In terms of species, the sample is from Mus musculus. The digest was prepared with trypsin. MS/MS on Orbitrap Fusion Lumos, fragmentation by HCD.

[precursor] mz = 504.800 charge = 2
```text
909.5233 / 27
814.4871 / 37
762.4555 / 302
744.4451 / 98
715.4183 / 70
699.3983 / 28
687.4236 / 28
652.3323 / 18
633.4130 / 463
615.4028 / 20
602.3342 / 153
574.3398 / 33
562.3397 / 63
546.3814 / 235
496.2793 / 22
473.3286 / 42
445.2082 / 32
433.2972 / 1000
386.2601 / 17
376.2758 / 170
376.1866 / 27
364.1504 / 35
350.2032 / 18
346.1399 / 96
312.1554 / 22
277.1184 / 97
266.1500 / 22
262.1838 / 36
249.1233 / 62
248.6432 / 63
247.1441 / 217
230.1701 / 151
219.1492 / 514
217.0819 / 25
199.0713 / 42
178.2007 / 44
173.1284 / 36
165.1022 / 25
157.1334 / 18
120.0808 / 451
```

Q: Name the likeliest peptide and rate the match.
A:
#1 VFESIGK[TMT6plex]: 99%

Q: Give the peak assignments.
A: 120.0808 (imm(F)), 199.0713 (ES-H2O internal), 217.0819 (ES internal), 219.1492 (a2), 230.1701 (tag ion), 247.1441 (b2), 249.1233 (FE-CO internal), 277.1184 (FE internal), 346.1399 (FES-H2O internal), 364.1504 (FES internal), 376.1866 (b3), 376.2758 (y1), 433.2972 (y2), 445.2082 (b4-H2O), 546.3814 (y3), 615.4028 (y4-H2O), 633.4130 (y4), 744.4451 (y5-H2O), 762.4555 (y5), 909.5233 (y6)

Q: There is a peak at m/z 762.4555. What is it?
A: The ion observed at m/z 762.4555 is y5. It represents the last 5 residues (ESIGK), charge 1+.

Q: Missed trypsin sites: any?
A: Zero.

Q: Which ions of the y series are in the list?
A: y1, y2, y3, y4, y5 and y6.

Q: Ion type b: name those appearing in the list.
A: b2 and b3.